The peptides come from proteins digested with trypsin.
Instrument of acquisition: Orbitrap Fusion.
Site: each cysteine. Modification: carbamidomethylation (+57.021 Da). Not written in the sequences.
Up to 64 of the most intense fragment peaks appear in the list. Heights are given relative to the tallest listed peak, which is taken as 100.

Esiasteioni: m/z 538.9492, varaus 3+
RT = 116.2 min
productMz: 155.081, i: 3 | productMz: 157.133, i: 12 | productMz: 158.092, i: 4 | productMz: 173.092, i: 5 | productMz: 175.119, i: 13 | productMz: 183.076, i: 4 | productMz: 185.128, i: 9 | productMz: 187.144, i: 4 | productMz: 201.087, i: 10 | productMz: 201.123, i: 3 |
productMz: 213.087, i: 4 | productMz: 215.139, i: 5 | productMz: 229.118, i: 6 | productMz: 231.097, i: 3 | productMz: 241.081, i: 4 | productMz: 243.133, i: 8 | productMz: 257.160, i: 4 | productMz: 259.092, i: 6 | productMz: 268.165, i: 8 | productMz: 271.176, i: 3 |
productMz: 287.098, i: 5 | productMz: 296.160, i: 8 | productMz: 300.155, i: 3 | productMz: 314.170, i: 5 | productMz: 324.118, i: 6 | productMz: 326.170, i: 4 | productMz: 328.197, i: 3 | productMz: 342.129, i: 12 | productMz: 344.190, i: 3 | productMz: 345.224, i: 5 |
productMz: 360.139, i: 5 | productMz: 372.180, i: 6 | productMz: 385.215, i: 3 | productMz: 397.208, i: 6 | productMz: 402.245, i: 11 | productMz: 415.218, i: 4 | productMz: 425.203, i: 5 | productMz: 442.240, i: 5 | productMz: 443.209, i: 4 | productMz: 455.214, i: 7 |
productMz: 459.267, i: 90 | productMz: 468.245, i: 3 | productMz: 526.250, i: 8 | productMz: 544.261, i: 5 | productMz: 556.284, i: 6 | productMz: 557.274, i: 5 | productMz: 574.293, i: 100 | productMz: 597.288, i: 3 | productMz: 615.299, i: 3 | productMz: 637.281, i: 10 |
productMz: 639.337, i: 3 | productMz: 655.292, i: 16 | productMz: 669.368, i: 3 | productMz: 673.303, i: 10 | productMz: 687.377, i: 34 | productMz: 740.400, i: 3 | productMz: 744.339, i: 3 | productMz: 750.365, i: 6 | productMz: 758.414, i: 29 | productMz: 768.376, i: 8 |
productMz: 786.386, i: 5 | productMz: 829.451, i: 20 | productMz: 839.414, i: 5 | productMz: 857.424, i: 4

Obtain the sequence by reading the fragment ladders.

Since the precursor at m/z 538.9492 has charge 3+, its neutral mass is 1613.826 Da.

From a start of water plus a proton (19.018), the y ions read from the C-terminal end:
y1 175.119: +156.101 = R
y3 345.224: +170.105 = possibly A + V, or G + L/I (order not shown)
y4 402.245: +57.021 = G
y5 459.267: +57.022 = G
y6 574.293: +115.026 = D
y7 687.377: +113.084 = L/I
y8 758.414: +71.037 = A
y9 829.451: +71.037 = A
Subtracting the last y ion from MH+: 785.38 = a gap, left open

For the b series, read from the N-terminus and start from a proton (1.007):
b2 201.087: +200.080 = possibly A + E (order not shown)
b3 314.170: +113.083 = L/I
b4 443.209: +129.039 = E
b6 673.303: +230.094 = possibly E + T, or M + V (order not shown)
b7 786.386: +113.083 = L/I
b8 857.424: +71.038 = A

The steps fix <200.080>LE<230.094>LAALDGG<170.105>R, where a mass stands for residues that they leave open. Any L could be I.

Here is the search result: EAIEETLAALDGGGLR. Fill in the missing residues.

200.080 = EA (calculated 200.080)
230.094 = ET (calculated 230.090)
170.105 = GL (calculated 170.106)
Whole peptide: calculated 1613.826 Da, measured 1613.826.

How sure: good
Peak assignments:
157.133	int. AI-28
158.092	y1-17
173.092	a2
175.119	y1
183.076	b2-18
185.128	int. AI
187.144	int. TL-28
201.087	b2
201.123	int. LD-28
213.087	int. ET-18
215.139	int. TL
229.118	int. LD
231.097	int. ET
241.081	int. EE-18
243.133	int. IE
259.092	int. EE
271.176	y2-17
287.098	int. DGGG
296.160	b3-18
300.155	int. ALD
314.170	b3
328.197	y3-17
342.129	int. EET-18
344.190	y7^2+
345.224	y3
360.139	int. EET
385.215	y4-17
402.245	y4
415.218	a4
425.203	b4-18
442.240	y5-17
443.209	b4
459.267	y5
556.284	y6-18
574.293	y6
655.292	b6-18
669.368	y7-18
673.303	b6
687.377	y7
740.400	y8-18
758.414	y8
768.376	b7-18
786.386	b7
829.451	y9
839.414	b8-18
857.424	b8